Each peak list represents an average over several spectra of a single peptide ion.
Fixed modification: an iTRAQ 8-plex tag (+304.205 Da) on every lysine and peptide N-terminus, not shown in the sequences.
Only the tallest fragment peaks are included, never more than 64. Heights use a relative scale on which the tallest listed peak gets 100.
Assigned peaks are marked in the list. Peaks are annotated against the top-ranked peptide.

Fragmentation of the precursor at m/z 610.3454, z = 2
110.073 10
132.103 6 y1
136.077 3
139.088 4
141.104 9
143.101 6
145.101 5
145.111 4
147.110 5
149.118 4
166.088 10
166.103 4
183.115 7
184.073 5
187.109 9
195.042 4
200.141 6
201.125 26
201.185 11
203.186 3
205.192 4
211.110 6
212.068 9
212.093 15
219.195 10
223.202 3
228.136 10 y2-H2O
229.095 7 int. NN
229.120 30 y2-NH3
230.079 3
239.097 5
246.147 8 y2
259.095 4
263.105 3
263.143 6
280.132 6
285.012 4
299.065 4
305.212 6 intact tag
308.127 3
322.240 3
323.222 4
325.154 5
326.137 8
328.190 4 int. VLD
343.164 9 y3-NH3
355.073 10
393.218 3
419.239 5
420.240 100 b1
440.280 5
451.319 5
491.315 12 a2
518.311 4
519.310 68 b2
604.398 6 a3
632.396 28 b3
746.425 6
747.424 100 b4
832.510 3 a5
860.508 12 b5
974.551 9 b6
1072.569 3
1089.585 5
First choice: DVLDLNNL - 99%
Chemical formula: C46[13C]7H90N13[15N]O18 | Cleavages seen: 7 of 7 | Organism: Escherichia coli

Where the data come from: Source species: Escherichia coli. Fragmentation type: HCD.